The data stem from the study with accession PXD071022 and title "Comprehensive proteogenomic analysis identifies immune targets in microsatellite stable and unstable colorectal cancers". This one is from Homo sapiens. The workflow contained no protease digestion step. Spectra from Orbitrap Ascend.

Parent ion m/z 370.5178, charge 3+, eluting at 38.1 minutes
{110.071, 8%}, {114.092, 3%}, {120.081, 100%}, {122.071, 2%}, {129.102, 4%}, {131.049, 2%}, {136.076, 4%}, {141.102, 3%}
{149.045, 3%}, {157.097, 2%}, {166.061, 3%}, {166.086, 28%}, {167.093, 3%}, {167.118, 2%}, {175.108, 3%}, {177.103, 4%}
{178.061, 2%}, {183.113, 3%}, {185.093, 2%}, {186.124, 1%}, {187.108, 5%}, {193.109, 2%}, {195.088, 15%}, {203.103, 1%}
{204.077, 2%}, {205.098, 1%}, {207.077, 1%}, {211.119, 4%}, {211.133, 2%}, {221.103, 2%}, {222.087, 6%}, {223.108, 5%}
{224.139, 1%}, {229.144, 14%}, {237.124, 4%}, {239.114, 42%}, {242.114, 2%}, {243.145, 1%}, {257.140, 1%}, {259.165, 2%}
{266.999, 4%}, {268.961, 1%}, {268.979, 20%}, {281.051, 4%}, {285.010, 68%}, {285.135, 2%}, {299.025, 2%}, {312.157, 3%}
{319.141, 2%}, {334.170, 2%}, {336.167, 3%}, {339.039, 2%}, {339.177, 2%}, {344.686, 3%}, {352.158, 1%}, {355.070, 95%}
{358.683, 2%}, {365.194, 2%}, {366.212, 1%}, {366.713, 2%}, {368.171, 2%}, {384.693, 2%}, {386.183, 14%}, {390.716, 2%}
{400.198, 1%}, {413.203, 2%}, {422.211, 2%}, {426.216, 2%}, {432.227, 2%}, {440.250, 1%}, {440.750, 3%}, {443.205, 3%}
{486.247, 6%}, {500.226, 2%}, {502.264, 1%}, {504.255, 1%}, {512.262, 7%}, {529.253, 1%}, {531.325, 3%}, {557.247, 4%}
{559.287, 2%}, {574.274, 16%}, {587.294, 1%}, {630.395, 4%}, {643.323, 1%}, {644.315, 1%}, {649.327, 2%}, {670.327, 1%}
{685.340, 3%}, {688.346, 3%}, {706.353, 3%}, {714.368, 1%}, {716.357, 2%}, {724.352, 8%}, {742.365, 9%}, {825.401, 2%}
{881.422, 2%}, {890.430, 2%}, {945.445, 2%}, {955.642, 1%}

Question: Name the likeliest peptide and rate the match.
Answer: THFGGGKTTGF
ID confidence: 0.99

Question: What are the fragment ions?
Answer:
110.071,immonium H
120.081,immonium F
166.086,y1
205.098,y2-H2O
211.119,a2
221.103,b2-H2O
223.108,y2
239.114,b2
243.145,internal GGK
319.141,internal FGGG
368.171,b3-H2O
384.693,b8-H2O^2
386.183,b3
443.205,b4
500.226,b5
529.253,a6
557.247,b6
649.327,y7-H2O
685.340,b7
706.353,y8-H2O

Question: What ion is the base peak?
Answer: The ion immonium F gives the peak at m/z 120.081; it corresponds to the immonium ion of phenylalanine.